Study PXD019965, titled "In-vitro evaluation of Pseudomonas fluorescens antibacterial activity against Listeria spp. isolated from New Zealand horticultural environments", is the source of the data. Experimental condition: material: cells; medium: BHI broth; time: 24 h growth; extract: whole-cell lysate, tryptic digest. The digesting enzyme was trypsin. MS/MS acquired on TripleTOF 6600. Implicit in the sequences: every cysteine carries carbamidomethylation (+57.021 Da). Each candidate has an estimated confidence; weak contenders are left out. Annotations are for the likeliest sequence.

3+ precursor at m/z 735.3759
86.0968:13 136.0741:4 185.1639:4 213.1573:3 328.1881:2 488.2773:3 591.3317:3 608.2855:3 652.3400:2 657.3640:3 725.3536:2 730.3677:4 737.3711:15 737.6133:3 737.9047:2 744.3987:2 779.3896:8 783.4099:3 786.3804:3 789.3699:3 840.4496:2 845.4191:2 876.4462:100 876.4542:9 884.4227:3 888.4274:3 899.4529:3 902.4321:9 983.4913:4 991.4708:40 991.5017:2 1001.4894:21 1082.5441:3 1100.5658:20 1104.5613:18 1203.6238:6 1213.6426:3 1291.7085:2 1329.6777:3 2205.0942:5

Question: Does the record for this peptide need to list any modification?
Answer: No.

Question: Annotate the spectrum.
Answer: 591.3317: y5, 779.3896: y7 +GM, 876.4462: y8 +P, 991.4708: y9 +D, 1104.5613: y10 +I, 1203.6238: y11 +V, 213.1573: b2 +VL, 652.3400: b5 +YFE, 902.4321: b7 +SY, 1001.4894: b8 +V, 1100.5658: b9 +V, 1213.6426: b10 +I, 884.4227: b7-H2O, 983.4913: b8-H2O, 1082.5441: b9-H2O, 185.1639: a2, 86.0968: immonium L/I, 136.0741: immonium Y

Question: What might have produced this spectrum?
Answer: VLYFESYVVIDPGMTTLEK
Reliability: 0.99

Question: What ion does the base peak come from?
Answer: m/z 876.4462 is labelled y8, which refers to the last 8 residues (PGMTTLEK), charge 1+.